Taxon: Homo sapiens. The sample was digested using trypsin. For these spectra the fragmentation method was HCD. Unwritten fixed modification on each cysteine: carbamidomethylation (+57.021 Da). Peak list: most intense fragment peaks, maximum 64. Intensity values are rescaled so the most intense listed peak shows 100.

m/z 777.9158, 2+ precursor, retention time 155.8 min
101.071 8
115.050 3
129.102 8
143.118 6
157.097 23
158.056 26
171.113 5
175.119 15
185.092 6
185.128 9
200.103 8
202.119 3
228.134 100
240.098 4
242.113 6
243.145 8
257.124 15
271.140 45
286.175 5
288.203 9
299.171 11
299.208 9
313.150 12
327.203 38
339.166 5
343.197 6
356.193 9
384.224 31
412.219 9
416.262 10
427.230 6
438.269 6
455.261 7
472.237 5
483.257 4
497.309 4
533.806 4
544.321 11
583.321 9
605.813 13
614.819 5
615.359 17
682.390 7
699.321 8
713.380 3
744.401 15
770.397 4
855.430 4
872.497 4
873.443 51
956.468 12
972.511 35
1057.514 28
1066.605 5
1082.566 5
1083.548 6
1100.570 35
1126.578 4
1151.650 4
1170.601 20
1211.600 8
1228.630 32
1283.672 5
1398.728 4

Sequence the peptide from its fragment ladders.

The neutral mass is 1553.817 Da for the 2+ precursor at m/z 777.9158.

The y ladder begins at 19.018 (water plus a proton) and is read from the C-terminus:
y1 175.119: +156.101 = R
y2 288.203: +113.084 = L/I
y3 416.262: +128.059 = Q
y4 544.321: +128.059 = Q
y5 615.359: +71.038 = A
y6 744.401: +129.042 = E
y7 873.443: +129.042 = E
y8 972.511: +99.068 = V
y9 1100.570: +128.059 = Q
y10 1228.630: +128.060 = Q
y12 1398.728: +170.098 = perhaps A + V, or G + L/I (order unknown)
What remains between the final y ion and the whole peptide (MH+)? 156.10 = perhaps R, or G + V (order unknown)

Beginning at a proton (1.007), read the b ions from the N-terminus:
b 157.097: +156.090 = perhaps R, or G + V (order unknown)
b 228.134: +71.037 = A
b 327.203: +99.069 = V
b 455.261: +128.058 = Q
b 583.321: +128.060 = Q
b 682.390: +99.069 = V

So far the sequence reads [gap 156.090]AVQQVEEAQQLR, with masses in place of the unread parts. Read L as L or I.

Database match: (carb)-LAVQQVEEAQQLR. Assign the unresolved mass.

156.090: (carb)-L, 156.090 by calculation
Whole peptide: calculated 1553.816 Da, measured 1553.817.

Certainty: firm
Identified fragments:
228.134	b2
873.443	y7
327.203	b3
972.511	y8
1100.570	y9
1228.630	y10
157.097	b1
615.359	y5
175.119	y1
744.401	y6
257.124	int QQ
605.813	y10-H2O²⁺
299.171	int AVQ
544.321	y4
416.262	y3
299.208	a3
288.203	y2
356.193	int VQQ
583.321	b5
1211.600	y10-NH3
129.102	a1
101.071	imm. Q
200.103	int AQ
682.390	b6
455.261	b4
427.230	int AVQQ
143.118	int AV-CO
1083.548	y9-NH3
614.819	y10²⁺
1082.566	y9-H2O
171.113	int AV
1398.728	y12
855.430	y7-H2O